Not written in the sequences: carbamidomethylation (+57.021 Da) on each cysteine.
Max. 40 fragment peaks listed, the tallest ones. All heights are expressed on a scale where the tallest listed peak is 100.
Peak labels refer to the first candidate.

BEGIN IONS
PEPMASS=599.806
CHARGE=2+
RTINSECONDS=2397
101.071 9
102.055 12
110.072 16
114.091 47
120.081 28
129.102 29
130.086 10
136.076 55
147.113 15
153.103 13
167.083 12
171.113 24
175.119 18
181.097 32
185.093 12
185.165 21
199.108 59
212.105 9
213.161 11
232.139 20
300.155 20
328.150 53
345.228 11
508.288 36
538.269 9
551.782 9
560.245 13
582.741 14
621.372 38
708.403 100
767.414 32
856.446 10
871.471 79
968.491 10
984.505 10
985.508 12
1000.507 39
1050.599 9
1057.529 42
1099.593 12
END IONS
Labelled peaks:
708.403,y6
871.471,y7
199.108,b2
136.076,imm Y
328.150,b3
114.091,a1
1057.529,y9
1000.507,y8
621.372,y5
508.288,y4
181.097,b2-H2O
171.113,a2
232.139,y2
300.155,a3
175.119,y1
560.245,b5-H2O
102.055,imm E
345.228,y3
ID: (ac)-VGEYSLYIGR
Assignment confidence: 0.99
PTMs: acetylation on the N-terminus
Molecular formula: C55H83N13O17
Calculated mass: 1197.6030 Da
Share of listed intensity explained: 69%
Backbone bonds with an ion: 9 of 9
Species: Homo sapiens
Observed mass: 1197.597 Da

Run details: The material is from Homo sapiens. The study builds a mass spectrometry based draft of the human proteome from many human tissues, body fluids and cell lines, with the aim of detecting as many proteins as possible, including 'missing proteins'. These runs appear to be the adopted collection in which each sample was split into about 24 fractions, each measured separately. Protein digestion was performed with trypsin. How were the ions fragmented? By HCD.